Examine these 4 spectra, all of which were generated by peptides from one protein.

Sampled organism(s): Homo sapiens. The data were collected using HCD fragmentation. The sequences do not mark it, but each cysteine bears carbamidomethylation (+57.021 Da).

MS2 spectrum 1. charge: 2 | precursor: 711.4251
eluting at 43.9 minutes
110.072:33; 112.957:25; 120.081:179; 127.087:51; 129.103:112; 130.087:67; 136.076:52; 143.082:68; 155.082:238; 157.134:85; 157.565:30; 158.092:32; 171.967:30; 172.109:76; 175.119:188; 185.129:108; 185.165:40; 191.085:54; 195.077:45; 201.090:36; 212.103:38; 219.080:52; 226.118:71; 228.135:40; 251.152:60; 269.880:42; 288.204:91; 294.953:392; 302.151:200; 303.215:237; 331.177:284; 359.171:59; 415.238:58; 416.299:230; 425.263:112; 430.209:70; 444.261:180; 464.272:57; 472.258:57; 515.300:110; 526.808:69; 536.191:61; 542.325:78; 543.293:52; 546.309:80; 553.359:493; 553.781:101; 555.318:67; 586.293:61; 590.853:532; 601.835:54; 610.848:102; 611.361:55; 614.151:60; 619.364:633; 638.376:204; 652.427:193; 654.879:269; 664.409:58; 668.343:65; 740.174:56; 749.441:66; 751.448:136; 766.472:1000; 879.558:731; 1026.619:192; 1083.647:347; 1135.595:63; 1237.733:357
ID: IAGPGFINVHLRK
Probability correct: 99%
Runners-up: none
What each peak is: 766.47 -> y6 | 879.56 -> y7 | 619.36 -> y11++ | 590.85 -> y10++ | 553.36 -> y4 | 1083.65 -> y9 | 654.88 -> y12++ | 155.08 -> internal GP | 303.22 -> y2 | 416.30 -> y3 | 638.38 -> b12++ | 302.15 -> internal PGF | 652.43 -> y5 | 1026.62 -> y8 | 120.08 -> imm. F | 129.10 -> y1-H2O | 515.30 -> a6 | 185.13 -> b2 | 610.85 -> y11-NH3++ | 157.13 -> a2 | 542.33 -> y9++ | 226.12 -> internal AGP | 130.09 -> y1-NH3 | 749.44 -> y6-NH3 | 251.15 -> internal HL | 359.17 -> internal GPGF | 415.24 -> internal PGFI | 543.29 -> b6 | 127.09 -> internal GP-CO | 228.14 -> internal IN | 212.10 -> internal GPG | 110.07 -> imm. H

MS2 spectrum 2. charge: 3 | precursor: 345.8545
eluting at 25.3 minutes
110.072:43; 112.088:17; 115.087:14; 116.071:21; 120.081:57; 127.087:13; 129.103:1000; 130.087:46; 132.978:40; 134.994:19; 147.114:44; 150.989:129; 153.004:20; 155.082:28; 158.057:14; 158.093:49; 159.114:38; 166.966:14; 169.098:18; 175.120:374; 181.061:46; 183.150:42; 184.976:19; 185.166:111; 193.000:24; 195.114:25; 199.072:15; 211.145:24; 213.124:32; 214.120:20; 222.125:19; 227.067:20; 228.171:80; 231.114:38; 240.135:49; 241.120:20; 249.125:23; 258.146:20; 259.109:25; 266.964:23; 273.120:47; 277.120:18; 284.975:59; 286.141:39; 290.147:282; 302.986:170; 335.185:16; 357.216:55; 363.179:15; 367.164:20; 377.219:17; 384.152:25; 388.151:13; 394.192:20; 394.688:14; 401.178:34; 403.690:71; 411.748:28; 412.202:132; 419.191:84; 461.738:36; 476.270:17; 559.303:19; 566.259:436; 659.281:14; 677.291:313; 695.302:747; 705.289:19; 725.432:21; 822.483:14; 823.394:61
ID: IVKEFEDR
Probability correct: 99%
Runners-up: none
What each peak is: 695.30 -> y5 | 566.26 -> y4 | 175.12 -> y1 | 677.29 -> y5-H2O | 290.15 -> y2 | 412.20 -> y6++ | 185.17 -> a2 | 419.19 -> y3 | 228.17 -> internal VK | 403.69 -> y6-NH3++ | 823.39 -> y6 | 120.08 -> imm. F | 357.22 -> internal VKE | 158.09 -> y1-NH3 | 240.14 -> internal KE-H2O | 273.12 -> y2-NH3 | 461.74 -> y7++ | 401.18 -> y3-H2O | 259.11 -> internal EF-H2O | 249.13 -> internal EF-CO | 258.15 -> internal KE | 277.12 -> internal EF | 112.09 -> imm. R-NH3

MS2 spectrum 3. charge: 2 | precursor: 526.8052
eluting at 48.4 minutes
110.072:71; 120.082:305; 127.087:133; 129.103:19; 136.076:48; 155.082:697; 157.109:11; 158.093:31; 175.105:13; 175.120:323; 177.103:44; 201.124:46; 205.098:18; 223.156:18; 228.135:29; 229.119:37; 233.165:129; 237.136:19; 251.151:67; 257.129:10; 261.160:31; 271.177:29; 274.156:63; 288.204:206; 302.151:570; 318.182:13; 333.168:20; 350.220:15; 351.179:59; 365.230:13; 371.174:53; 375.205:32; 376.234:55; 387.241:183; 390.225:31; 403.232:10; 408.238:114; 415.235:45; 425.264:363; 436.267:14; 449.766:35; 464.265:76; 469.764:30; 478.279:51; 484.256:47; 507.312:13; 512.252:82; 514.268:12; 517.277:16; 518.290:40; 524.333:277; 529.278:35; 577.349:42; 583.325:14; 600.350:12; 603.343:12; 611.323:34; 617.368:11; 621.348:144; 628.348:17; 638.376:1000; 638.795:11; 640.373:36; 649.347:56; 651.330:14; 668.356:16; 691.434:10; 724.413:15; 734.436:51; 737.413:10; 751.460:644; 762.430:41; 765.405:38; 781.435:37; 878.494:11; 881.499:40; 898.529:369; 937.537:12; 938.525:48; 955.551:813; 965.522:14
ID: PGFINVHLR
Probability correct: 99%
Runners-up: none
What each peak is: 638.38 -> y5 | 955.55 -> y8 | 155.08 -> b2 | 751.46 -> y6 | 302.15 -> b3 | 898.53 -> y7 | 425.26 -> y3 | 175.12 -> y1 | 120.08 -> imm. F | 524.33 -> y4 | 288.20 -> y2 | 387.24 -> a4 | 621.35 -> y5-NH3 | 127.09 -> a2 | 233.17 -> internal FI-CO | 408.24 -> y3-NH3 | 512.25 -> b5-NH3 | 464.27 -> internal INVH | 110.07 -> imm. H | 251.15 -> internal HL | 274.16 -> a3 | 351.18 -> internal NVH | 376.23 -> y6++ | 734.44 -> y6-NH3 | 478.28 -> y8++ | 938.53 -> y8-NH3 | 415.24 -> b4 | 177.10 -> internal GF-CO | 518.29 -> precursor-NH3++ | 881.50 -> y7-NH3 | 765.41 -> b7 | 449.77 -> y7++ | 529.28 -> b5 | 611.32 -> b6-NH3 | 375.21 -> internal FIN | 261.16 -> internal FI | 158.09 -> y1-NH3 | 469.76 -> y8-NH3++ | 271.18 -> y2-NH3 | 228.14 -> internal IN | 237.14 -> internal VH | 205.10 -> internal GF | 223.16 -> internal HL-CO | 628.35 -> b6 | 350.22 -> internal VHL | 318.18 -> internal GFI | 600.35 -> a6 | 157.11 -> y1-H2O | 878.49 -> b8 | 737.41 -> a7

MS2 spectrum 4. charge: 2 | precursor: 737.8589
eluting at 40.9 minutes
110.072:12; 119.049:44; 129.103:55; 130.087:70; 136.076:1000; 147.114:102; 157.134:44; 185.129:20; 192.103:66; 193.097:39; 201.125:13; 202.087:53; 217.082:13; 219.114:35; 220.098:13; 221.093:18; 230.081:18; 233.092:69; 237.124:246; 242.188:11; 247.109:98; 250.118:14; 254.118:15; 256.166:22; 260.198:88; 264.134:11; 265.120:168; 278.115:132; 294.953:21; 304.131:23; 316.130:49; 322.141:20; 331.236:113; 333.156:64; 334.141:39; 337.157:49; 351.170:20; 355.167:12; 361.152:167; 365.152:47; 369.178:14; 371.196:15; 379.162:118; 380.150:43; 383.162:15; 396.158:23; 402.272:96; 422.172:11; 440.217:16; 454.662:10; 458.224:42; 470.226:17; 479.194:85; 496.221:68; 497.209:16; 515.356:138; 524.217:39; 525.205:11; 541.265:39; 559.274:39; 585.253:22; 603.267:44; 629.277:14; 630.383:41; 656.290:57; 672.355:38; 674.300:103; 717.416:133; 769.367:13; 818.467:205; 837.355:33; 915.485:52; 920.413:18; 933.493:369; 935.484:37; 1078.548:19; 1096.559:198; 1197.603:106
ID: GGYTYDTSDLAAIK
Probability correct: 99%
Runners-up: none
What each peak is: 136.08 -> imm. Y | 933.49 -> y9 | 237.12 -> internal YT-CO | 818.47 -> y8 | 1096.56 -> y10 | 265.12 -> internal YT | 361.15 -> b4-H2O | 515.36 -> y5 | 717.42 -> y7 | 278.12 -> b3 | 379.16 -> b4 | 331.24 -> y3 | 1197.60 -> y11 | 147.11 -> y1 | 247.11 -> internal YT-H2O | 402.27 -> y4 | 260.20 -> y2 | 130.09 -> y1-NH3 | 129.10 -> y1-H2O | 915.49 -> y9-H2O | 157.13 -> internal LA-CO | 630.38 -> y6 | 524.22 -> b5-H2O | 193.10 -> internal GY-CO | 304.13 -> internal GYT-H2O | 256.17 -> internal LAA | 185.13 -> internal LA | 322.14 -> internal GYT | 351.17 -> a4 | 1078.55 -> y10-H2O | 221.09 -> internal GY | 371.20 -> internal DLAA | 250.12 -> a3 | 217.08 -> internal DT | 242.19 -> y2-H2O

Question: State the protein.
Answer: Arginine--tRNA ligase, cytoplasmic (RARS1, P54136).

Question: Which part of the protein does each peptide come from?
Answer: IAGPGFINVHLRK (156-168), PGFINVHLR (159-167), IVKEFEDR (345-352), GGYTYDTSDLAAIK (380-393).

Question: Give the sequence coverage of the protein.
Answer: Together they cover 35 out of 660 residues (5%).